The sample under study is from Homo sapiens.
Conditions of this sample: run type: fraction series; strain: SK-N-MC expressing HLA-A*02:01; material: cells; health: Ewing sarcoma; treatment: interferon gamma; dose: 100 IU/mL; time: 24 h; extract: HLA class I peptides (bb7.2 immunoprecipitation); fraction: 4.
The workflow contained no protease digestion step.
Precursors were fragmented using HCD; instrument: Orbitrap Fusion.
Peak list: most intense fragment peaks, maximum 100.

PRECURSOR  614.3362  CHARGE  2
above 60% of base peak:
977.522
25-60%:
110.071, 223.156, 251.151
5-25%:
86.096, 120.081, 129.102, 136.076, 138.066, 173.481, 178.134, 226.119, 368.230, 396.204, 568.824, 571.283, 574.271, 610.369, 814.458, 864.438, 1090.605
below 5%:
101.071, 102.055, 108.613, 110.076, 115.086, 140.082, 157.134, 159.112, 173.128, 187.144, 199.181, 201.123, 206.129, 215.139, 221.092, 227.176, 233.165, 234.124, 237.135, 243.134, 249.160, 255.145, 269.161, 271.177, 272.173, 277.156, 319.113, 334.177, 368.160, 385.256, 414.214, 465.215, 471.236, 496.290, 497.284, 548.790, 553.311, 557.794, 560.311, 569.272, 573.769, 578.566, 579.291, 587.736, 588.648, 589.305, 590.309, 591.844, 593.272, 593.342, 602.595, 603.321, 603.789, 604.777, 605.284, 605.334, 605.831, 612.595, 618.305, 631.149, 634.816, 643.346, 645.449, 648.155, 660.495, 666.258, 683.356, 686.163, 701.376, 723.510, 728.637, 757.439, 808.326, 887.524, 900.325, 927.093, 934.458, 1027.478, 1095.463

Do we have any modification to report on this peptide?
None.

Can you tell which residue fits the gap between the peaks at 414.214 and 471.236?
Difference 57.022, in line with glycine (G) (residue mass 57.021).

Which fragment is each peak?
385.256 y3 +PRL | 610.369 y5 +PQ | 757.439 y6 +F | 814.458 y7 +G | 977.522 y8 +Y | 1090.605 y9 +L | 251.151 b2 +HL | 414.214 b3 +Y | 471.236 b4 +G | 618.305 b5 +F | 548.790 b9^2+ | 271.177 y2-17 | 368.230 y3-17 | 496.290 y4-17 | 593.342 y5-17 | 396.204 b3-18 | 223.156 a2 | 590.309 a5 | 605.334 precursor-18^2+ | 221.092 internal-YG | 226.119 internal-PQ | 249.160 internal-LY-28 | 277.156 internal-LY | 334.177 internal-LYG | 368.160 internal-YGF | 465.215 internal-YGFP | 86.096 immonium L/I | 101.071 immonium Q | 110.071 immonium H | 120.081 immonium F | 136.076 immonium Y | 605.831 precursor-18^2+ isotope

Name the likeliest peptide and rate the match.
HLYGFPQPRL
Reliability: secure, 99%

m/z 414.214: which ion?
Identity of m/z 414.214: b3 - the first 3 residues (HLY), charge 1+.

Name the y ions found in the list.
y3, y5, y6, y7, y8 and y9.